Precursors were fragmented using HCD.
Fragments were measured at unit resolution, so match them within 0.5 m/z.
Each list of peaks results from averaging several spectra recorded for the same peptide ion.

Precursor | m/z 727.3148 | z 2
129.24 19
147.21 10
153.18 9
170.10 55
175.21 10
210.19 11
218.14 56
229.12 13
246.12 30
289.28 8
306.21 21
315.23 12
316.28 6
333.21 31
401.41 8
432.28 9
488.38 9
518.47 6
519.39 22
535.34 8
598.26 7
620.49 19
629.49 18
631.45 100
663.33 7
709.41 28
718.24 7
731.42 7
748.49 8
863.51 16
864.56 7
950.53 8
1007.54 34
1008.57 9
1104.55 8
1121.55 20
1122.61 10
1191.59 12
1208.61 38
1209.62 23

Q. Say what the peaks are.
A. 147.21 -> y1, 432.28 -> y4, 519.39 -> y5, 620.49 -> y6, 748.49 -> y7, 863.51 -> y8, 950.53 -> y9, 1007.54 -> y10, 1208.61 -> y12, 246.12 -> b2, 129.24 -> y1-H2O, 731.42 -> y7-NH3, 1191.59 -> y12-NH3, 229.12 -> b2-NH3, 218.14 -> a2 or y2, 315.23 -> b3-H2O or y3-H2O, 333.21 -> y3 or b3, 1121.55 -> y11 or b11, 718.24 -> parent-H2O++, 864.56 -> y8 13C, 1008.57 -> y10 13C, 1209.62 -> y12 13C

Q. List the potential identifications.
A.
1. NMSNGSDQTSVDAK, probability 0.99

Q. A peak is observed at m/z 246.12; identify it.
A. What appears at m/z 246.12 is b2, namely the first 2 residues (NM), charge 1+.

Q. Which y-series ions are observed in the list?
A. y1, y4, y5, y6, y7, y8, y9, y10 and y12.

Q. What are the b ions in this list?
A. b2.